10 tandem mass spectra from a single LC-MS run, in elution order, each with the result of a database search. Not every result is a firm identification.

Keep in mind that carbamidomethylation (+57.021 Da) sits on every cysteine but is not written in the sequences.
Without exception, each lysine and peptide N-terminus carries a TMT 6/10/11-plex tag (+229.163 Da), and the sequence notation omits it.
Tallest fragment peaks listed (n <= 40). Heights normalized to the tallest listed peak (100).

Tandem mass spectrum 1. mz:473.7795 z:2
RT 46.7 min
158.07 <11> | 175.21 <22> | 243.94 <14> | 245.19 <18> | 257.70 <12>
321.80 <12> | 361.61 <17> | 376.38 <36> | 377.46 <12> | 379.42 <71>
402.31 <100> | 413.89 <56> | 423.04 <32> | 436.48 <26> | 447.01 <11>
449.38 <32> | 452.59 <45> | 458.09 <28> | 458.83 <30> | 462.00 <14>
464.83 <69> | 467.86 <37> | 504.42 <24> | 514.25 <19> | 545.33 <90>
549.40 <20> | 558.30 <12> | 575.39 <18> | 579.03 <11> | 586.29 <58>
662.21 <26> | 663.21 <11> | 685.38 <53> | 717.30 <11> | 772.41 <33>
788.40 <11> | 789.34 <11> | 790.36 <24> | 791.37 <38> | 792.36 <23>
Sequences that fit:
#1 GDAIVSR | 40%
#2 another sequence or form | 60%
Ions assigned:
158.07 <11> (y1-NH3) | 175.21 <22> (y1) | 243.94 <14> (?) | 245.19 <18> (y2-NH3) | 257.70 <12> (?)
321.80 <12> (?) | 361.61 <17> (?) | 376.38 <36> (?) | 377.46 <12> (?) | 379.42 <71> (?)
402.31 <100> (b2) | 413.89 <56> (?) | 423.04 <32> (?) | 436.48 <26> (?) | 447.01 <11> (?)
449.38 <32> (?) | 452.59 <45> (?) | 458.09 <28> (?) | 458.83 <30> (?) | 462.00 <14> (?)
464.83 <69> (precursor-H2O 2+) | 467.86 <37> (?) | 504.42 <24> (?) | 514.25 <19> (?) | 545.33 <90> (y5)
549.40 <20> (?) | 558.30 <12> (a4) | 575.39 <18> (?) | 579.03 <11> (?) | 586.29 <58> (b4)
662.21 <26> (?) | 663.21 <11> (?) | 685.38 <53> (b5) | 717.30 <11> (?) | 772.41 <33> (b6)
788.40 <11> (?) | 789.34 <11> (?) | 790.36 <24> (?) | 791.37 <38> (?) | 792.36 <23> (?)

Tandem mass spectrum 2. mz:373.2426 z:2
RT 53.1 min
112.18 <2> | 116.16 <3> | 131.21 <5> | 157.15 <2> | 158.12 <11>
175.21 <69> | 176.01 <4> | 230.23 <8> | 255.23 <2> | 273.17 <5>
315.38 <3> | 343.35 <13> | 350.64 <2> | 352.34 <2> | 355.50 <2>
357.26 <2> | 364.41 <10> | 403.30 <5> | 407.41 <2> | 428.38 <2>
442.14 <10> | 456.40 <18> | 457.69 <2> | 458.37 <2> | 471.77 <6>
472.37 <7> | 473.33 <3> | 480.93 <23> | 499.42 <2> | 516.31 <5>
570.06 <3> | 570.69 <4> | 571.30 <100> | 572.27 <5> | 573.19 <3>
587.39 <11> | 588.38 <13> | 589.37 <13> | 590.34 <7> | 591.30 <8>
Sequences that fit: not identified

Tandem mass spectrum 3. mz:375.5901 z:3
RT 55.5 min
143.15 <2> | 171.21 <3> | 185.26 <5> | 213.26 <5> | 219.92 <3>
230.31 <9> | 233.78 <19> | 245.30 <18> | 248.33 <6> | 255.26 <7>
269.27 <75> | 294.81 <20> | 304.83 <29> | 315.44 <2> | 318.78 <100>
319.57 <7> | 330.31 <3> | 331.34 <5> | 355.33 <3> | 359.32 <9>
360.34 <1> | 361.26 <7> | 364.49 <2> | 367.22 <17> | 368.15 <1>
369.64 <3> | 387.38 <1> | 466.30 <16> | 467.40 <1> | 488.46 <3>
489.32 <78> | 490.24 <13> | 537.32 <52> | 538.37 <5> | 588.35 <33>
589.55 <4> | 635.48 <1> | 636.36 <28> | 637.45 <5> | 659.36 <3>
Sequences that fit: not identified

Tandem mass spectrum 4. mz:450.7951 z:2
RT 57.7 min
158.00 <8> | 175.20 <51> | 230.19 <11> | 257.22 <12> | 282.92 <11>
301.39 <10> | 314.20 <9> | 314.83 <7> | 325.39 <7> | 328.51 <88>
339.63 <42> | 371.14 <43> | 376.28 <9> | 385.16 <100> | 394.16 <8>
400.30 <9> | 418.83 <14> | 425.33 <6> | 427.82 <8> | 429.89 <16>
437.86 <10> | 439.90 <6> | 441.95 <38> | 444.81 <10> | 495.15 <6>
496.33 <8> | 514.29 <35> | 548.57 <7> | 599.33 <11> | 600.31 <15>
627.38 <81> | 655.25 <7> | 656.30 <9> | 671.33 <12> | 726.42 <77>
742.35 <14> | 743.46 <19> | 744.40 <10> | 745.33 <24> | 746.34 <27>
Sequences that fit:
#1 AVGGLVR | 55%
#2 AGVGLVR | 10%
#3 another sequence or form | 35%
More than one sequence is compatible with the scan.
Ions assigned (best match):
158.00 <8> (y1-NH3) | 175.20 <51> (y1) | 230.19 <11> (?) | 257.22 <12> (y2-NH3) | 282.92 <11> (?)
301.39 <10> (?) | 314.20 <9> (?) | 314.83 <7> (?) | 325.39 <7> (?) | 328.51 <88> (?)
339.63 <42> (?) | 371.14 <43> (?) | 376.28 <9> (?) | 385.16 <100> (?) | 394.16 <8> (?)
400.30 <9> (b2) | 418.83 <14> (?) | 425.33 <6> (?) | 427.82 <8> (?) | 429.89 <16> (?)
437.86 <10> (?) | 439.90 <6> (?) | 441.95 <38> (precursor-H2O 2+) | 444.81 <10> (?) | 495.15 <6> (?)
496.33 <8> (b4-H2O) | 514.29 <35> (b4) | 548.57 <7> (?) | 599.33 <11> (?) | 600.31 <15> (y6)
627.38 <81> (b5) | 655.25 <7> (?) | 656.30 <9> (?) | 671.33 <12> (?) | 726.42 <77> (b6)
742.35 <14> (?) | 743.46 <19> (?) | 744.40 <10> (?) | 745.33 <24> (?) | 746.34 <27> (?)

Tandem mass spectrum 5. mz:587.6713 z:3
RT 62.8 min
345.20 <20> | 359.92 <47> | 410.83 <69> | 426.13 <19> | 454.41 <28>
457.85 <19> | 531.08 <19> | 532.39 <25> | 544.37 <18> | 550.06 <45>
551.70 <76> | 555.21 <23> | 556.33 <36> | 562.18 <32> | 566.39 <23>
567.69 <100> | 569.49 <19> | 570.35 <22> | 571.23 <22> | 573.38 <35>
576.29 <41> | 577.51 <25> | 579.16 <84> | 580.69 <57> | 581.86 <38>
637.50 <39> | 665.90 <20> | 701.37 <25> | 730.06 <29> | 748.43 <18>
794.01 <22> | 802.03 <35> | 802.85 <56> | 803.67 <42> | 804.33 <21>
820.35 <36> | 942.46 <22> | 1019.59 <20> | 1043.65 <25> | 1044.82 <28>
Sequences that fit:
#1 GSTSRPVVFIGQQR | 90%
Modifications: only the fixed ones
Bond coverage: 9 of 13
From protein: Outer membrane protein (PAPYR_5865, A0ABQ8UGU1)
Ions assigned:
345.20 <20> (?) | 359.92 <47> (b5 2+) | 410.83 <69> (?) | 426.13 <19> (?) | 454.41 <28> (?)
457.85 <19> (b7 2+) | 531.08 <19> (?) | 532.39 <25> (?) | 544.37 <18> (b4-H2O) | 550.06 <45> (?)
551.70 <76> (?) | 555.21 <23> (?) | 556.33 <36> (?) | 562.18 <32> (b4) | 566.39 <23> (?)
567.69 <100> (?) | 569.49 <19> (?) | 570.35 <22> (?) | 571.23 <22> (?) | 573.38 <35> (?)
576.29 <41> (?) | 577.51 <25> (?) | 579.16 <84> (?) | 580.69 <57> (b9 2+) | 581.86 <38> (?)
637.50 <39> (b10 2+) | 665.90 <20> (b11 2+) | 701.37 <25> (b5-NH3) | 730.06 <29> (b12 2+) | 748.43 <18> (y6)
794.01 <22> (b13 2+) | 802.03 <35> (?) | 802.85 <56> (?) | 803.67 <42> (?) | 804.33 <21> (?)
820.35 <36> (?) | 942.46 <22> (?) | 1019.59 <20> (?) | 1043.65 <25> (y9) | 1044.82 <28> (?)

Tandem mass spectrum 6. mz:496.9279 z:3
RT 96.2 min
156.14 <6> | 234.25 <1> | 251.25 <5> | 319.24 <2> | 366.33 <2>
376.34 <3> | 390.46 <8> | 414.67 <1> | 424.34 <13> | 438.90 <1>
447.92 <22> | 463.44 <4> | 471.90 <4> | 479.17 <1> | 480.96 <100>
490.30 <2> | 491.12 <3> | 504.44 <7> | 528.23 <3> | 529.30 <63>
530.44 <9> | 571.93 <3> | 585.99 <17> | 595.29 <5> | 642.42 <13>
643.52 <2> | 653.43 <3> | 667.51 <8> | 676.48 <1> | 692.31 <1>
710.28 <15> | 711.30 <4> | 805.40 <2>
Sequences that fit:
#1 M[+15.9949]QHHDIHGIR | 60%
#2 another sequence or form | 40%
Ions assigned:
156.14 <6> (?) | 234.25 <1> (?) | 251.25 <5> (?) | 319.24 <2> (?) | 366.33 <2> (?)
376.34 <3> (?) | 390.46 <8> (?) | 414.67 <1> (?) | 424.34 <13> (y7 2+) | 438.90 <1> (?)
447.92 <22> (b5 2+) | 463.44 <4> (?) | 471.90 <4> (?) | 479.17 <1> (?) | 480.96 <100> (?)
490.30 <2> (?) | 491.12 <3> (precursor-H2O 3+) | 504.44 <7> (b6 2+) | 528.23 <3> (?) | 529.30 <63> (?)
530.44 <9> (?) | 571.93 <3> (?) | 585.99 <17> (?) | 595.29 <5> (y5) | 642.42 <13> (b3)
643.52 <2> (b3 M+1) | 653.43 <3> (?) | 667.51 <8> (?) | 676.48 <1> (?) | 692.31 <1> (?)
710.28 <15> (y6) | 711.30 <4> (y6 M+1) | 805.40 <2> (?)

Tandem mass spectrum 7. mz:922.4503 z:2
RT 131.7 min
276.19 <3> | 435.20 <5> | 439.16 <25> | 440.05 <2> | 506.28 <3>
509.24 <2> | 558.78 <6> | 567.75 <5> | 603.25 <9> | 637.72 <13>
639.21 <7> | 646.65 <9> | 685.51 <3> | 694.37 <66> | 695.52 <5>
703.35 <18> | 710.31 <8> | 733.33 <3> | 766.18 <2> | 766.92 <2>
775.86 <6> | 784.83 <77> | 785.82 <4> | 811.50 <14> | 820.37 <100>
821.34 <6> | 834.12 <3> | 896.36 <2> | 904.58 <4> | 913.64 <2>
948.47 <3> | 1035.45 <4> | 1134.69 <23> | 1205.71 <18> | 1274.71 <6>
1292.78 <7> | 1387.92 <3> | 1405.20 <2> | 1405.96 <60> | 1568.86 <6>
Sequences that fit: unknown

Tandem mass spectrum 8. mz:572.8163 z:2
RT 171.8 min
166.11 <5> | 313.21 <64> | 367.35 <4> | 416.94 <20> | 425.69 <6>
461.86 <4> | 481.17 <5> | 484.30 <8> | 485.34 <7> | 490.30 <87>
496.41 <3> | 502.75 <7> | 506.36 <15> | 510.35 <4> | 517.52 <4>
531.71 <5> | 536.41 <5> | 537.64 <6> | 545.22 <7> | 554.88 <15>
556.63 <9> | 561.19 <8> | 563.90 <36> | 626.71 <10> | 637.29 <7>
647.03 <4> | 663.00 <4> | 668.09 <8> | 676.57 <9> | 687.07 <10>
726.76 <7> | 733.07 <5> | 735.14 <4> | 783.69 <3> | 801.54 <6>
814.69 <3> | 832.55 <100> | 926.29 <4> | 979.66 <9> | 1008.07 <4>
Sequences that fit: no reliable match

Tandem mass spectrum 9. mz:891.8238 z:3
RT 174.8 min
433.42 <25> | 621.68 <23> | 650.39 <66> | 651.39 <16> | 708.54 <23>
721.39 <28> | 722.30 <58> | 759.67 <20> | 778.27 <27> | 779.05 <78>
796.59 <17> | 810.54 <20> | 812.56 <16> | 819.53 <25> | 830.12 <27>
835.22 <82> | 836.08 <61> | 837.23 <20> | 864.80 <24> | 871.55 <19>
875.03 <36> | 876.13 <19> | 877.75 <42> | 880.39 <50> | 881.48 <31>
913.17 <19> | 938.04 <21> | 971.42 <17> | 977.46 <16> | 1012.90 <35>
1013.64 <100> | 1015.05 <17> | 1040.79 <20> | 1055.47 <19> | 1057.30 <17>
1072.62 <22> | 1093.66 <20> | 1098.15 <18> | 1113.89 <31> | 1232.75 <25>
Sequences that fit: not identified

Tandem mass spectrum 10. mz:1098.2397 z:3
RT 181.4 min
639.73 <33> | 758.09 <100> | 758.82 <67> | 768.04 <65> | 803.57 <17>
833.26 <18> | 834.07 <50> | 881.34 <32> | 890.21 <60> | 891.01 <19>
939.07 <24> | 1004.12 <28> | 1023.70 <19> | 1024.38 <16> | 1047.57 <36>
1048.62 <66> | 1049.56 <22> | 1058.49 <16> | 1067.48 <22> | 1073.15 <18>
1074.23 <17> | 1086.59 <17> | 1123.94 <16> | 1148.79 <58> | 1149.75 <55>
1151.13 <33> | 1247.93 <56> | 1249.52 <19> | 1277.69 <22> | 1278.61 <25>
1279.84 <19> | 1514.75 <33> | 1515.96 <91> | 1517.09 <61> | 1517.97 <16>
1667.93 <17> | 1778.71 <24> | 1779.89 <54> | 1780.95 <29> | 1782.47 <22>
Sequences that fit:
#1 EETLTSCNIQEMLPGLVTPLSLSVFER | 90%
Modifications: only the fixed ones
Bond coverage: 7 of 26
From protein: Phosphoenolpyruvate synthase (PAPYR_4885, A0ABQ8UKY7)
Ions assigned:
639.73 <33> (?) | 758.09 <100> (y14 2+) | 758.82 <67> (?) | 768.04 <65> (b11 2+) | 803.57 <17> (b5)
833.26 <18> (?) | 834.07 <50> (?) | 881.34 <32> (?) | 890.21 <60> (b13 2+) | 891.01 <19> (?)
939.07 <24> (?) | 1004.12 <28> (?) | 1023.70 <19> (b16 2+) | 1024.38 <16> (?) | 1047.57 <36> (y9)
1048.62 <66> (?) | 1049.56 <22> (?) | 1058.49 <16> (?) | 1067.48 <22> (?) | 1073.15 <18> (b17 2+)
1074.23 <17> (?) | 1086.59 <17> (?) | 1123.94 <16> (b18 2+) | 1148.79 <58> (y10) | 1149.75 <55> (?)
1151.13 <33> (?) | 1247.93 <56> (y11) | 1249.52 <19> (a9) | 1277.69 <22> (b9) | 1278.61 <25> (?)
1279.84 <19> (?) | 1514.75 <33> (y14) | 1515.96 <91> (?) | 1517.09 <61> (?) | 1517.97 <16> (?)
1667.93 <17> (?) | 1778.71 <24> (b13) | 1779.89 <54> (?) | 1780.95 <29> (?) | 1782.47 <22> (?)

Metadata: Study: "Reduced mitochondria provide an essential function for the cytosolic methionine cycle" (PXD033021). The sample derives from Paratrimastix pyriformis. Differential centrifugation fractions (9 pellets plus cytosol); SP3 trypsin digestion; TMT10plex labelling; pooled and high-pH reversed-phase fractionated into 8 fractions; nanoLC on 50 cm EASY-Spray column, Orbitrap Fusion SPS-MS3. The sample: material: cells; tmt channels: differential centrifugation subcellular fractions (LOPIT). The proteins were cleaved with trypsin. The instrument was Orbitrap Fusion, and the fragmentation method was CID. MS2 resolution: low (0.5 m/z tolerance).